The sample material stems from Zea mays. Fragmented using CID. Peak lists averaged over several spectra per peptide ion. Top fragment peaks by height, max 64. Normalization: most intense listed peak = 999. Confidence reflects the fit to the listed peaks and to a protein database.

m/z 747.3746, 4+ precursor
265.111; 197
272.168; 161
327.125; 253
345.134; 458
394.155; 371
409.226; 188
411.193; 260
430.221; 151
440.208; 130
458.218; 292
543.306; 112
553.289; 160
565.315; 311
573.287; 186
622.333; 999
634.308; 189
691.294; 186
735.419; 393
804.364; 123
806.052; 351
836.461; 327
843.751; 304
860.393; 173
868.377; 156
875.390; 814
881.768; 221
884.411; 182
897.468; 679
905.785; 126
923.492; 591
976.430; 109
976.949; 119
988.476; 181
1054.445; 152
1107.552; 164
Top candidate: GSEAILGDNSHIHVYENGGISTIGGVHPR
Estimated probability: 90%
Modified residues: none
Formula: C128H200N40O43
Theoretical neutral mass: 2985.4693 Da
Intensity explained: 52%
Backbone bonds with an ion: 10 of 28
Stretches of unproven order: G1-A4, G7-I20, G25-V26, P28-R29
Fragment assignments:
ion	m/z
y2	272.168
y3	409.226
y5	565.315
y6	622.333
y7	735.419
y8	836.461
y9	923.492
y23+++	806.052
y24+++	843.751
b4	345.134
b5	458.218
b4-H2O	327.125
b5-H2O	440.208
b6-H2O	553.289
a5	430.221